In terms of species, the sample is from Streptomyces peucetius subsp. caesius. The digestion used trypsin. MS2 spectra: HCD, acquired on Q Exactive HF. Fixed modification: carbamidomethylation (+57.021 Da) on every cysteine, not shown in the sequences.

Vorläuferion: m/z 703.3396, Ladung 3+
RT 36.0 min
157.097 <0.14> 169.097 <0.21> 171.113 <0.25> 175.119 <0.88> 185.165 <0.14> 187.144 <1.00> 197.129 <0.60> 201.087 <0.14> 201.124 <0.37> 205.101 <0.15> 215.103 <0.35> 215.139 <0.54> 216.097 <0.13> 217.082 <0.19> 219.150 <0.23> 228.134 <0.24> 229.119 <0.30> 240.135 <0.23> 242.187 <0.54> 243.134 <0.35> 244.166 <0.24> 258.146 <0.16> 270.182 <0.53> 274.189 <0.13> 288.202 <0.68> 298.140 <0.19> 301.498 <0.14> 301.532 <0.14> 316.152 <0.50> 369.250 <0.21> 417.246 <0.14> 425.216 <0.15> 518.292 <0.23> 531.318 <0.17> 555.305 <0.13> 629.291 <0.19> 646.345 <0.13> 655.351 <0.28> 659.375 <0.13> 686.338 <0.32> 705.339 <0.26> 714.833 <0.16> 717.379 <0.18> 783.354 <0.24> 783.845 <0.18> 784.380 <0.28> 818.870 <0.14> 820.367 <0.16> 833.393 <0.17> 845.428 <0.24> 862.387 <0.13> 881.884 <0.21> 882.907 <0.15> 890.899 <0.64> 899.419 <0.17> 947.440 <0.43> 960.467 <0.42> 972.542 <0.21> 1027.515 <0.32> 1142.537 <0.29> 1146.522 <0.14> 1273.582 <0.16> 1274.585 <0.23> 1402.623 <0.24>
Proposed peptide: ITIGSAYEMDKDEHTEIR
Match probability: 0.99
Modified residues: none
Chemical formula: C89H142N24O33S
Mass error: +3.7 ppm
Bond coverage: 15 of 17
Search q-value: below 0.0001
Precursor neutral mass: 2106.997 Da
Assigned peaks:
171.11,internal IG
175.12,y(1)
187.14,a(2)
197.13,b(2)-H2O
215.14,b(2)
216.10,internal GSA
240.14,internal IGS-H2O
243.13,internal EI
258.15,internal IGS
288.20,y(2)
417.25,y(3)
518.29,y(4)
655.35,y(5)
783.35,y(12)++
818.87,y(13)++
862.39,y(14)++
881.88,y(15)-H2O++
890.90,y(15)++
899.42,y(7)
947.44,y(16)++
1027.52,y(8)
1142.54,y(9)
1273.58,y(10)
1274.59,y(10) iso1
1402.62,y(11)